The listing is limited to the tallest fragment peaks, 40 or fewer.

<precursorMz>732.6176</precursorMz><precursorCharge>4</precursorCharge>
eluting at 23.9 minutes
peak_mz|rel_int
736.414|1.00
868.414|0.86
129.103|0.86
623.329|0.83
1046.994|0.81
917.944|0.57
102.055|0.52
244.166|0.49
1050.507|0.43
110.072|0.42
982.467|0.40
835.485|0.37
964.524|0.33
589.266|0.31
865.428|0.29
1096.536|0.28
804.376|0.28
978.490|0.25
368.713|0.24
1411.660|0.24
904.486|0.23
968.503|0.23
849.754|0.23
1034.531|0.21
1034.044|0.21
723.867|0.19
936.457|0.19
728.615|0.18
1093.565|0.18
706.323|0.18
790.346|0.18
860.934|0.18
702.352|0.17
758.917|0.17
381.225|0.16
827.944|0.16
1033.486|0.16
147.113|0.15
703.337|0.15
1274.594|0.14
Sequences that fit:
- KDDMVNSAGENIHPVQVEEVLNQHPK | 99%
Formula: C124H199N37O43S
Calculated mass: 2926.4243 Da
Explained intensity: 77%
Backbone bonds with an ion: 15 of 25
Protein: AMP-dependent synthetase/ligase (DEACI_2642, A0A8S0W8Q8)
Measured neutral mass: 2926.441 Da
Residues the ladder does not order: K1-V5, N6-S7, G9-I12, P14-V15, N22-Q23
Ions assigned: 147.11 y1; 244.17 y2; 381.23 y3; 623.33 y5; 736.41 y6; 368.71 y6^2+; 835.49 y7; 964.52 y8; 1093.57 y9; 758.92 y13^2+; 1034.04 y18^2+; 589.27 b5; 790.35 b7; 1274.59 b12; 1411.66 b13; 706.32 b13^2+; 804.38 b15^2+; 868.41 b16^2+; 917.94 b17^2+; 982.47 b18^2+; 1046.99 b19^2+; 1096.54 b20^2+; 849.75 b23^3+; 129.10 y1-H2O; 102.06 imm(E); 110.07 imm(H)

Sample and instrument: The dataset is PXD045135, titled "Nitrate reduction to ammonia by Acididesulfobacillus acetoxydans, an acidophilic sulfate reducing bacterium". Sample: Acididesulfobacillus acetoxydans. Recorded for this sample: strain: DSM 29876; material: cells; medium: anoxic basal medium with glycerol and yeast extract; time: mid-exponential phase; treatment: sulfate as electron acceptor (20 mM sulfate). The proteins underwent trypsin digestion. Run on Orbitrap Exploris 480, fragmented with HCD.